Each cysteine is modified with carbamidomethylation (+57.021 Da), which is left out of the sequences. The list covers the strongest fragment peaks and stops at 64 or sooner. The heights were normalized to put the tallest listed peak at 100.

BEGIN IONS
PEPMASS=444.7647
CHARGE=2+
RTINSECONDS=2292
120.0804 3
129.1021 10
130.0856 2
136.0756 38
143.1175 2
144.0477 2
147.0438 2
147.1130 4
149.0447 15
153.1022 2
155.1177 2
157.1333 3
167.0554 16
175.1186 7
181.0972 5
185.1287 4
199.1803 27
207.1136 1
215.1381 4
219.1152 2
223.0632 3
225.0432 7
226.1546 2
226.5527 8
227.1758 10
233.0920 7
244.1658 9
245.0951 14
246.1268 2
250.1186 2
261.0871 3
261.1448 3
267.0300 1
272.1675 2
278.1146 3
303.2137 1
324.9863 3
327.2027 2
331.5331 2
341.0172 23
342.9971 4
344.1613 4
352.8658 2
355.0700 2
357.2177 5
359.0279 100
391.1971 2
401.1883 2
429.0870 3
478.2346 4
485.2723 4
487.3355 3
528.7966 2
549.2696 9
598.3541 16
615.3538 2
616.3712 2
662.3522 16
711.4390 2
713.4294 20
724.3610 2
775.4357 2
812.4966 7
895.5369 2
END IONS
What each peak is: 129.1021 is y1-H2O, 130.0856 is y1-NH3, 147.1130 is y1, 199.1803 is a2, 226.1546 is y2-H2O, 227.1758 is b2, 244.1658 is y2, 327.2027 is y3-CH4SO, 391.1971 is y3, 478.2346 is y4, 485.2723 is y5-CH4SO, 549.2696 is y5, 598.3541 is y6-CH4SO, 662.3522 is y6, 711.4390 is y7-CH4SO, 775.4357 is y7
First choice: LLLASM[Oxidation]PK, 0.99
Modifications: oxidation on M6
Chemical formula: C40H73N9O11S
Monoisotopic mass: 887.5150 Da
Mass error: -0.2 ppm
Cleavages seen: 7 of 7
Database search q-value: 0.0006
Species: Fervidobacterium changbaicum

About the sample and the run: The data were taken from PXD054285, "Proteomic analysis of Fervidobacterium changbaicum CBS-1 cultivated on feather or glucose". The sample was prepared from Fervidobacterium changbaicum. Bead-beating protein extraction, short SDS-PAGE migration, single band excision, cysteine alkylation, trypsin digestion; Exploris 480 data-dependent acquisition, label-free spectral counting. Sample details: strain: CBS-1; genome: CP026721. Protein cleavage by trypsin. Instrument used: Orbitrap Exploris 480.